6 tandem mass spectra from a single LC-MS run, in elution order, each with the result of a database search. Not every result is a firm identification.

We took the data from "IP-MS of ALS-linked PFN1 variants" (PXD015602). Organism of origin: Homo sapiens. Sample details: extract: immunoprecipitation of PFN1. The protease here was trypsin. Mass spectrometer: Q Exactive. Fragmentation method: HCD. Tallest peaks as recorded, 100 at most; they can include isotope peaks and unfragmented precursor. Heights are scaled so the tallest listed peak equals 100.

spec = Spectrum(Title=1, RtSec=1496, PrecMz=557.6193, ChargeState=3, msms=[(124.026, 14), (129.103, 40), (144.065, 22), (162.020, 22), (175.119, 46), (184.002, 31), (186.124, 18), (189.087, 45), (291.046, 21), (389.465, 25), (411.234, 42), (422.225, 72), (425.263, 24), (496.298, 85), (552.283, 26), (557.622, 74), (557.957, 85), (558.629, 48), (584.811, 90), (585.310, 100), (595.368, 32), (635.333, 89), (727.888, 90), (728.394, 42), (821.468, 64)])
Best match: DTGKTPVEPEVAIHR with a sodium ion in place of a proton (+21.982 Da) (unlocalised)
Conf.: very likely, 90%
Ion assignments: 175.119 [y1], 425.263 [y3], 496.298 [y4], 595.368 [y5], 821.468 [y7], 411.234 [y7(2+)], 584.811 [y10(2+)], 635.333 [y11(2+)], 727.888 [y13(2+)], 189.087 [a2], 557.622 [parent(3+)], 186.124 [internal-GK], 557.957 [parent(3+) M+1], 585.310 [y10(2+) M+1], 728.394 [y13(2+) M+1]

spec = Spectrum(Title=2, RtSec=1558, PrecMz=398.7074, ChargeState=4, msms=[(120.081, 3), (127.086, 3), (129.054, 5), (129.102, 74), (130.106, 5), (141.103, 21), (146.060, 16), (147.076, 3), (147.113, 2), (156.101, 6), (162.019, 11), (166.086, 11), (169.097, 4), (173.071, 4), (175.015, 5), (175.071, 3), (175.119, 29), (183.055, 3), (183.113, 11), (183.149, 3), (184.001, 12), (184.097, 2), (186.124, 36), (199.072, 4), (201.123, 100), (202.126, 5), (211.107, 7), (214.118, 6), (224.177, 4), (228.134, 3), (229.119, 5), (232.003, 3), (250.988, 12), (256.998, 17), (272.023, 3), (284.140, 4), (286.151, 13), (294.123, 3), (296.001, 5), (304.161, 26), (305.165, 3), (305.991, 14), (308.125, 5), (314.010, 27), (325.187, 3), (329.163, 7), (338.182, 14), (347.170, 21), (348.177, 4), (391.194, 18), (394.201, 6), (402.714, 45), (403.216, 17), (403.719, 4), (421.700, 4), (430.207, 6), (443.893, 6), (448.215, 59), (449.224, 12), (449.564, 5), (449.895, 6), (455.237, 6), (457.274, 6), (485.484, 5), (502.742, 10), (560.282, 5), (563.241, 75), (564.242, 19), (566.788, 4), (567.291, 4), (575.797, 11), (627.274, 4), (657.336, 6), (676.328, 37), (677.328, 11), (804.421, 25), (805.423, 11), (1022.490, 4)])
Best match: DINVKW(+31.99)KIDGSER
Conf.: very likely, 90%
Theoretical neutral mass: 1590.8002 Da; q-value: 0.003
Ion assignments: 175.119 [y1], 304.161 [y2], 391.194 [y3], 448.215 [y4], 563.241 [y5], 676.328 [y6], 804.421 [y7], 402.714 [y7(2+)], 1022.490 [y8], 575.797 [y9(2+)], 455.237 [y11(3+)], 229.119 [b2], 286.151 [y2-H2O], 430.207 [y4-H2O], 502.742 [y8-H2O(2+)], 566.788 [y9-H2O(2+)], 211.107 [b2-H2O], 201.123 [a2], 394.201 [parent-H2O(4+)], 186.124 [internal-NV-CO], 214.118 [internal-NV], 228.134 [internal-IN], 347.170 [internal-KW(+31.99)], 560.282 [internal-NVKW(+31.99)], 202.126 [a2 M+1], 305.165 [y2 M+1], 348.177 [internal-KW(+31.99) M+1], 403.216 [y7(2+) M+1], 403.719 [y7(2+) M+2], 564.242 [y5 M+1], 567.291 [y9-H2O(2+) M+1], 677.328 [y6 M+1], 805.423 [y7 M+1]

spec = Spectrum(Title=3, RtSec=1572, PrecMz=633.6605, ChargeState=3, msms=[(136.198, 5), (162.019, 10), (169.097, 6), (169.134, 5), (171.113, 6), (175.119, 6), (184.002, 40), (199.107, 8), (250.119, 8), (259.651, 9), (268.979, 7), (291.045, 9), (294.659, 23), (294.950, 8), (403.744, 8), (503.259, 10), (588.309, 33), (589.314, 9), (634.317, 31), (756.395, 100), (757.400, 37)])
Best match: TPASGLQTPTSTPAPGSATR with an M+1 precursor
Conf.: toss-up, 60%
Other candidates: something else - toss-up, 40%
Ion assignments: 175.119 [y1], 588.309 [y6], 294.659 [y6(2+)], 199.107 [b2], 756.395 [b8], 171.113 [a2], 169.097 [internal-PA], 589.314 [y6 M+1], 757.400 [b8 M+1]

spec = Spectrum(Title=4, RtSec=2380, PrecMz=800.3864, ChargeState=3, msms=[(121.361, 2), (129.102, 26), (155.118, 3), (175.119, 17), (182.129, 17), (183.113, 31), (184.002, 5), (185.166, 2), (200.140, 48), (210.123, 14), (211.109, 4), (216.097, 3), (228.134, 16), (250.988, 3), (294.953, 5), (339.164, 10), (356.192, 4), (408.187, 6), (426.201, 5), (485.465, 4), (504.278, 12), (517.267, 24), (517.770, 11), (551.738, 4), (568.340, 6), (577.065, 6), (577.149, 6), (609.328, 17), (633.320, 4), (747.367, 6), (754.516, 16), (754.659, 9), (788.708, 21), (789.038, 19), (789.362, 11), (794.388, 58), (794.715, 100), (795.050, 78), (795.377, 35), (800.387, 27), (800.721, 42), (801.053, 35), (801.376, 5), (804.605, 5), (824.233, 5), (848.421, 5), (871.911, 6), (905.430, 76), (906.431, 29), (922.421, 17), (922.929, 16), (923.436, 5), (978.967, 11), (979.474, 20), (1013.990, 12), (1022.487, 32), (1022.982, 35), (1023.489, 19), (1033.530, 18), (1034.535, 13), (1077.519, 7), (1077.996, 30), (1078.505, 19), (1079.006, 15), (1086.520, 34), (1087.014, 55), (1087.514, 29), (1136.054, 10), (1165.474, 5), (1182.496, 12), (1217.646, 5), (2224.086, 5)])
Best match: QVQSLTC(+57.02)EVDALKGTNESLER with a sodium ion in place of a proton (+21.982 Da); the site is not settled
Conf.: very likely, 90%
Ion assignments: 175.119 [y1], 504.278 [y4], 633.320 [y5], 747.367 [y6], 848.421 [y7], 905.430 [y8], 1033.530 [y9], 517.267 [y9(2+)], 1217.646 [y11], 609.328 [y11(2+)], 871.911 [y15(2+)], 922.421 [y16(2+)], 978.967 [y17(2+)], 1022.487 [y18(2+)], 1086.520 [y19(2+)], 1136.054 [y20(2+)], 228.134 [b2], 356.192 [b3], 1182.496 [b10], 1077.519 [y19-H2O(2+)], 1077.996 [y19-NH3(2+)], 210.123 [b2-H2O], 211.109 [b2-NH3], 339.164 [b3-NH3], 426.201 [b4-NH3], 1165.474 [b10-NH3], 200.140 [a2], 794.388 [parent-H2O(3+)], 794.715 [parent-NH3(3+)], 800.387 [parent(3+)], 216.097 [internal-QS], 517.770 [y9(2+) M+1], 795.050 [parent-NH3(3+) M+1], 795.377 [parent-NH3(3+) M+2], 800.721 [parent(3+) M+1], 801.053 [parent(3+) M+2], 906.431 [y8 M+1], 922.929 [y16(2+) M+1], 923.436 [y16(2+) M+2], 979.474 [y17(2+) M+1], 1022.982 [y18(2+) M+1], 1023.489 [y18(2+) M+2], 1034.535 [y9 M+1], 1078.505 [y19-NH3(2+) M+1], 1079.006 [y19-NH3(2+) M+2], 1087.014 [y19(2+) M+1], 1087.514 [y19(2+) M+2]

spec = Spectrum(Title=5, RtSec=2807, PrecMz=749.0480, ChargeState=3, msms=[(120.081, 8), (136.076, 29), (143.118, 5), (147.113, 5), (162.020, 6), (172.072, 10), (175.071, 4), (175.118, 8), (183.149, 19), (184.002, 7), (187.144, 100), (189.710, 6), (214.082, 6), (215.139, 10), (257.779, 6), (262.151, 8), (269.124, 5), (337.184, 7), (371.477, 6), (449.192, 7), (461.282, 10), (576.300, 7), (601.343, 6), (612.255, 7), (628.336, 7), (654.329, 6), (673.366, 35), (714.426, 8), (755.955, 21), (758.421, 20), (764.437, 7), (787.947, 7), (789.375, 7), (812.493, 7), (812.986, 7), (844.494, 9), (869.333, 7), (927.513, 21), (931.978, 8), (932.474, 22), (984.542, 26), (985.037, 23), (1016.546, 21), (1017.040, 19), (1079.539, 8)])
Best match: GNPLSQDILNLYQDPDGTRK with an M+1 precursor
Conf.: very likely, 90%
Theoretical neutral mass: 2243.1182 Da; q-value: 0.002
Ion assignments: 147.113 [y1], 461.282 [y4], 576.300 [y5], 673.366 [y6], 337.184 [y6(2+)], 931.978 [y16(2+)], 172.072 [b2], 269.124 [b3], 136.076 [Y immonium], 932.474 [y16(2+) M+1]

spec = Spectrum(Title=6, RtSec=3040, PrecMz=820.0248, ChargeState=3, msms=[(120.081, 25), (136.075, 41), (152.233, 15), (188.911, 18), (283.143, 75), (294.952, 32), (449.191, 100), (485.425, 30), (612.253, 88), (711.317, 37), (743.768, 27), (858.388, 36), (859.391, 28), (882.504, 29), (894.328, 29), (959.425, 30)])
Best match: WYFDVERNSC(+57.02)NNFIYGGC(+57.02)R with an M+1 precursor
Conf.: toss-up, 60%
Other candidates: something else - toss-up, 40%
Ion assignments: 449.191 [y4], 612.253 [b4], 711.317 [b5], 120.081 [F immonium], 136.075 [Y immonium]